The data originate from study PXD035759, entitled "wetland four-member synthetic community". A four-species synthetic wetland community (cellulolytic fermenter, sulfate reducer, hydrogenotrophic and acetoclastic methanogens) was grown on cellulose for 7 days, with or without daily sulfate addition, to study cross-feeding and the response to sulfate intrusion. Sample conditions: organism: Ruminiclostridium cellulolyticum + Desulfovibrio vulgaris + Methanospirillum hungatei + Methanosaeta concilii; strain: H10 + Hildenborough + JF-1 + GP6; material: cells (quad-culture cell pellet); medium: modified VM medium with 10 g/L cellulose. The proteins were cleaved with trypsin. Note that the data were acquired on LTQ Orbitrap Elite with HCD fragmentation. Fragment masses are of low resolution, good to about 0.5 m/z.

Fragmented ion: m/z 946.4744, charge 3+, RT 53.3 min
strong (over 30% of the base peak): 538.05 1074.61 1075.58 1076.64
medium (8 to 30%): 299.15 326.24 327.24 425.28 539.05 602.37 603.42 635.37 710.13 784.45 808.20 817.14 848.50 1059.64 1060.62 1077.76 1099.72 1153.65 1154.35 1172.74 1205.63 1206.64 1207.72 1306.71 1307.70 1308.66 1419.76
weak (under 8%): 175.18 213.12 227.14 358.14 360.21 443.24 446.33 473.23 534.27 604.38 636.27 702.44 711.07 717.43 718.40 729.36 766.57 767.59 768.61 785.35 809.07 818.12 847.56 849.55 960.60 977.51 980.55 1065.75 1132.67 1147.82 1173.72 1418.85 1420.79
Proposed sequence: YKELTPDLVIMDITMPEMDGVTAVR
Confidence: 99%
PTMs: none | Mass error: -1.7 ppm | Explained intensity: 63% | Taxon: Ruminiclostridium cellulolyticum | Observed mass: 2836.401 Da
Marked peaks:
1074.61 → y10
1075.58 → y10 iso1
538.05 → y10(2+)
1306.71 → y12
602.37 → y6
1205.63 → y11
848.50 → y8
1307.70 → y12 iso1
635.37 → b5
1059.64 → b9
1206.64 → y11 iso1
808.20 → b14-18(2+)
1060.62 → b9 iso1
1172.74 → b10
710.13 → b12(2+)
1419.76 → y13
817.14 → b14(2+)
717.43 → y7
977.51 → y9
849.55 → y8 iso1
446.33 → y4
766.57 → b13(2+)
175.18 → y1
847.56 → b7
960.60 → b8
1173.72 → b10 iso1
1420.79 → y13 iso1
534.27 → b4
1418.85 → b12